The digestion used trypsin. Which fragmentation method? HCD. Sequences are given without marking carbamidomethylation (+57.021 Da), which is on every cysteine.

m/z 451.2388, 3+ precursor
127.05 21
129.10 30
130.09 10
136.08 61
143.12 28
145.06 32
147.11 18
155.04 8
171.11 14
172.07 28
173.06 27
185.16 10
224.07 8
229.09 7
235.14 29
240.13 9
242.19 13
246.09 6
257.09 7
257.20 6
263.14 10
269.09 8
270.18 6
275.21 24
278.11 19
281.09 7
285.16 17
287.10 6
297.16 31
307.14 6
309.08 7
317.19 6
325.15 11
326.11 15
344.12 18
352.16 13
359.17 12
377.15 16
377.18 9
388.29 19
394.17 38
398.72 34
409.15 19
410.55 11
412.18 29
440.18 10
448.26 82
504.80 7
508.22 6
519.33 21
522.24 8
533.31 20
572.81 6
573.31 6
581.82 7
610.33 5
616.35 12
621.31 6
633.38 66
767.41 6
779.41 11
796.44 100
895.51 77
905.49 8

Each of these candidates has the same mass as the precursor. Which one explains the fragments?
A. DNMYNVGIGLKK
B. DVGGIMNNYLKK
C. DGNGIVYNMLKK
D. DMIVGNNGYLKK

It's C: DGNGIVYNMLKK.

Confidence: 0.99
Peak assignments: 147.11 -> y1; 275.21 -> y2; 388.29 -> y3; 519.33 -> y4; 633.38 -> y5; 317.19 -> y5^2+; 796.44 -> y6; 398.72 -> y6^2+; 895.51 -> y7; 448.26 -> y7^2+; 504.80 -> y8^2+; 533.31 -> y9^2+; 173.06 -> b2; 287.10 -> b3; 344.12 -> b4; 129.10 -> y1-H2O; 130.09 -> y1-NH3; 257.20 -> y2-H2O; 616.35 -> y5-NH3; 779.41 -> y6-NH3; 581.82 -> y10-NH3^2+; 610.33 -> y11-NH3^2+; 155.04 -> b2-H2O; 269.09 -> b3-H2O; 326.11 -> b4-H2O; 440.18 -> b5-NH3; 145.06 -> a2; 143.12 -> internal-GI-CO; 171.11 -> internal-GI; 172.07 -> internal-GN; 229.09 -> internal-GNG; 235.14 -> internal-VY-CO; 242.19 -> internal-LK; 246.09 -> internal-NM; 263.14 -> internal-VY; 270.18 -> internal-GIV; 278.11 -> internal-YN; 285.16 -> internal-NGI; 359.17 -> internal-NML; 377.18 -> internal-VYN; 409.15 -> internal-YNM; 508.22 -> internal-VYNM; 522.24 -> internal-YNML; 136.08 -> immonium Y